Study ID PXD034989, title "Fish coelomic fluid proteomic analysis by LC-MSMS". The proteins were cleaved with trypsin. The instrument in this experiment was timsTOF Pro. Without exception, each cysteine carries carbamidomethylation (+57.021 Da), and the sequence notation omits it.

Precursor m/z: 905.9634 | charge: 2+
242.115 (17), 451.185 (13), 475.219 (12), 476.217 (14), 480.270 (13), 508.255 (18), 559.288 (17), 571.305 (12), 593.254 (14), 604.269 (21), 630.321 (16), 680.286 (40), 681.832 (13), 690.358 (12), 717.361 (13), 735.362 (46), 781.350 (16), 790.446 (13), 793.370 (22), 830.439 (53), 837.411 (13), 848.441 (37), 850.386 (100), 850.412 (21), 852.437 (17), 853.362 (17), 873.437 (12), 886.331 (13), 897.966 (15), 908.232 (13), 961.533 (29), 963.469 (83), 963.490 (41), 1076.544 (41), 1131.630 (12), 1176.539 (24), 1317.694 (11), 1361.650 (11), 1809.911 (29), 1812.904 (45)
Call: TASSFQLLLGLSSDTDR
Reliability: 90%
Modifications: none
Theoretical neutral mass: 1809.9109 Da
Matched intensity: 56%
Neutral mass: 1809.912 Da
Fragment matches: 242.12 [b3-H2O], 476.22 [b5-H2O], 593.25 [y5], 604.27 [b6-H2O], 680.29 [y6], 717.36 [b7-H2O], 735.36 [b7], 793.37 [y7], 830.44 [b8-H2O], 848.44 [b8], 850.39 [y8], 961.53 [b9], 963.47 [y9], 1076.54 [y10], 1131.63 [b11], 1317.69 [y12]